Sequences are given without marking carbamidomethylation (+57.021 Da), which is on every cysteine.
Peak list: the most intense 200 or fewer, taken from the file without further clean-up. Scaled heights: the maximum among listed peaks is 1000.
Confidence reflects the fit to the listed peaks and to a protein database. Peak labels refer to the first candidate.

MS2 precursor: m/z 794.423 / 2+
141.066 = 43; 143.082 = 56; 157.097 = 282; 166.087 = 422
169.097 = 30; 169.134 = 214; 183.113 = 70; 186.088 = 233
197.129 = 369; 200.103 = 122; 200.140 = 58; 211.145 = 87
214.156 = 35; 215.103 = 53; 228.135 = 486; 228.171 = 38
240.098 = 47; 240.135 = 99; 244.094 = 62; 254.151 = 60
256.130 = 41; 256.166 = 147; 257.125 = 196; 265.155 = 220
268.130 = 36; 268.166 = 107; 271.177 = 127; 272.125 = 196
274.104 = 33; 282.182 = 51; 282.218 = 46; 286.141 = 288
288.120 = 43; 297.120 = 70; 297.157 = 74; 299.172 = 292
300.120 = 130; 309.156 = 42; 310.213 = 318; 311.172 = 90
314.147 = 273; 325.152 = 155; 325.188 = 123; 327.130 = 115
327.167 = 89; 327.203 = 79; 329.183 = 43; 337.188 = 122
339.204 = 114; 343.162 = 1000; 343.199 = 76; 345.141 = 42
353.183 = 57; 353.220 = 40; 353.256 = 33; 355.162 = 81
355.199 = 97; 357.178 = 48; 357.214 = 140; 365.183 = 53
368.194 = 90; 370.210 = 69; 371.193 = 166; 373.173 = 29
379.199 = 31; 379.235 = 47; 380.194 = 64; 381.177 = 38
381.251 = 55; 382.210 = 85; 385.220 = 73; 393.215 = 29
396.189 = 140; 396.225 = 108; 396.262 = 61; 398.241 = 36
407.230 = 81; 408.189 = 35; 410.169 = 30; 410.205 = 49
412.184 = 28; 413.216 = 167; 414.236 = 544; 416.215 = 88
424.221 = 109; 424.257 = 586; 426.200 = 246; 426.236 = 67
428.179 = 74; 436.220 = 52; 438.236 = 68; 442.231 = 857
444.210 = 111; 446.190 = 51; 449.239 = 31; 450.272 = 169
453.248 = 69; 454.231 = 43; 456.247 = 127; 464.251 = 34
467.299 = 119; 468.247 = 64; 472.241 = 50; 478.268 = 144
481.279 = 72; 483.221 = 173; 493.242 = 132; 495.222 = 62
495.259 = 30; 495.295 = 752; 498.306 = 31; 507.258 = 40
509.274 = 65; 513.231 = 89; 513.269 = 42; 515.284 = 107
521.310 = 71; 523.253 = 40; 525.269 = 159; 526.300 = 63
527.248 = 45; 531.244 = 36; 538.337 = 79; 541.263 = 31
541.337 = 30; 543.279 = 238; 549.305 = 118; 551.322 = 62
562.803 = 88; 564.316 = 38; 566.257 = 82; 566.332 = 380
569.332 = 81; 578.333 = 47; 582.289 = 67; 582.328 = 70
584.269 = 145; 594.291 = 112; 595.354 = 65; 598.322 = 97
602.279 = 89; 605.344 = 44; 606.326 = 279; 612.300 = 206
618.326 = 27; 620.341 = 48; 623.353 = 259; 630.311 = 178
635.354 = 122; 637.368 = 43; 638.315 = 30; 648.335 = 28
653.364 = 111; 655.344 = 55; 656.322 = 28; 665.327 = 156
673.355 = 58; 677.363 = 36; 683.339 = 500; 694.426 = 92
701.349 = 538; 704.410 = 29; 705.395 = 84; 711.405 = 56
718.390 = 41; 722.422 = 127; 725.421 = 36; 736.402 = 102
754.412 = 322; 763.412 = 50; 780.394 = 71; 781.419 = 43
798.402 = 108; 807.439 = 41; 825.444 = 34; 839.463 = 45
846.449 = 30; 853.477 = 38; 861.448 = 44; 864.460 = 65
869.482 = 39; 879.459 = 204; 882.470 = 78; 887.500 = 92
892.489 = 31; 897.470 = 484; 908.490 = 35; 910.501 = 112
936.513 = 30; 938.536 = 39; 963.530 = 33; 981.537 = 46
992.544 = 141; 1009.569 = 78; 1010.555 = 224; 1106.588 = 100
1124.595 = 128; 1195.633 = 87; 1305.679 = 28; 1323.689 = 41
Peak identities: y1 +F at 166.087, y2 +V at 265.155, y4 +AG at 393.215, y5 +A at 464.251, y9 at 887.500, b3 +ADV at 286.141, b4 +G at 343.162, b5 +V at 442.231, b6 +T at 543.279, b7 +S at 630.311, b8 +A at 701.349, b9 +P at 798.402, b10 +V at 897.470, b11 +I at 1010.555, b12 +N at 1124.595, b13 +A at 1195.633, b15 +AG at 1323.689, b3-18 at 268.130, b4-18 at 325.152, b5-18 at 424.221, b6-18 at 525.269, b7-18 at 612.300, b8-18 at 683.339, b9-18 at 780.394, b10-18 at 879.459, b11-18 at 992.544, b12-18 at 1106.588, b15-18 at 1305.679, a5 at 414.236, a6 at 515.284, a8 at 673.355, int(AAG) at 200.103, int(AGV) at 228.135, int(SAP) at 256.130, int(VGV) at 256.166, int(NAA) at 257.125, int(APV) at 268.166, int(DVG) at 272.125, int(INA) at 299.172, int(PVI) at 310.213, int(NAAG) at 314.147, int(VIN) at 327.203, int(SAPV) at 355.199, int(TSAP) at 357.178, int(VGVT) at 357.214, int(INAA) at 370.210, int(DVGV) at 371.193, int(APVI) at 381.251, int(VINA) at 398.241, int(PVIN) at 424.257, int(PVINA) at 495.295, int(PVINAA) at 566.332
Candidate: ADVGVTSAPVINAAGVF (secure, 99%)
Elemental formula: C71H114N18O23; Monoisotopic mass: 1586.8304 Da; Protein match: Probable voltage-dependent anion-selective channel (vdac-1, Q21752); Position in protein: 128-144; Organism: Caenorhabditis elegans; Measured neutral mass: 1586.831 Da; Stretches of unproven order: A1-V3, A14-G15

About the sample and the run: The specimen is from Caenorhabditis elegans. Conditions of this sample: strain: syp-4::ha(ie29); gfp::cosa-1(meIs8); genotype: HA-tagged SYP-4, GFP-tagged COSA-1; material: meiotic nuclei from germline; time: young adult (48 hours after L1); medium: peptone-enriched nematode growth medium with E. coli OP50; treatment: bait: anti-HA antibody (SYP-4::HA); extract: anti-HA immunoprecipitation, in-gel digestion. Cleavage enzyme: chymotrypsin.